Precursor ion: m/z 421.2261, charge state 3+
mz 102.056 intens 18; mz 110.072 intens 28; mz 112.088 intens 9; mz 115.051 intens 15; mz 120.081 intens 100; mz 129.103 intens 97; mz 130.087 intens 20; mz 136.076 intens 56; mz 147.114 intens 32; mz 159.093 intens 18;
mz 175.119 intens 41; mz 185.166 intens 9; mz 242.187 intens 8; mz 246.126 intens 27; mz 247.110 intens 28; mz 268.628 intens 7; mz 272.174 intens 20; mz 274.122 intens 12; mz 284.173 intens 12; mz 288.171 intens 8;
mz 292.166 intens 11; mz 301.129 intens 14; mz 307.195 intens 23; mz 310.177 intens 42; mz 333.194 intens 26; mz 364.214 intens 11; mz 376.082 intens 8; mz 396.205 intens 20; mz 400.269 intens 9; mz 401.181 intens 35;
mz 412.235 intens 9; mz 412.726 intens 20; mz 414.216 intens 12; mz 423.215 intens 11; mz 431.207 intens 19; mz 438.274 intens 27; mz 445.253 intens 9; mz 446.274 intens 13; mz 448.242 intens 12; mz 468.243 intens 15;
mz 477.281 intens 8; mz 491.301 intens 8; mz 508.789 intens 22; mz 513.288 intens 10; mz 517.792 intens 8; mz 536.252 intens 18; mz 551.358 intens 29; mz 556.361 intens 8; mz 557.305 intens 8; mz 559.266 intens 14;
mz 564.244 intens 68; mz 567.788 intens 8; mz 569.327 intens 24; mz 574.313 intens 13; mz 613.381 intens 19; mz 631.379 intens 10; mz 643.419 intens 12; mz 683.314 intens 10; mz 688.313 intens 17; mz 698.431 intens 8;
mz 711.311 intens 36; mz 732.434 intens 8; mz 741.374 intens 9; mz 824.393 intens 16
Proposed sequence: DREYFLKYK [0.99]
Error: +4.9 ppm | Explained intensity: 50% | Bonds covered: 6 of 8 | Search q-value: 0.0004 | Organism: Acididesulfobacillus acetoxydans | Precursor neutral mass: 1260.656 Da | Stretches of unproven order: D1-E3
Ions assigned: immonium E (102.056), immonium R-NH3 (112.088), immonium F (120.081), y1-H2O (129.103), y1-NH3 (130.087), immonium Y (136.076), y1 (147.114), y2-H2O (292.166), y2 (310.177), b3 (401.181), y3 (438.274), b7-NH3++ (468.243), a4 (536.252), y4 (551.358), b4 (564.244), a5 (683.314), y5 (698.431), b5 (711.311), b6 (824.393)

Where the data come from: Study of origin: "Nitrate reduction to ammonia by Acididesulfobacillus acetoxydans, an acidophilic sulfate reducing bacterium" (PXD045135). Organism: Acididesulfobacillus acetoxydans. Recorded for this sample: strain: DSM 29876; material: cells; medium: anoxic basal medium with glycerol and yeast extract; time: mid-exponential phase; treatment: nitrate as electron acceptor (20 mM nitrate). The proteins underwent trypsin digestion. Spectra were recorded on Orbitrap Exploris 480 using HCD fragmentation.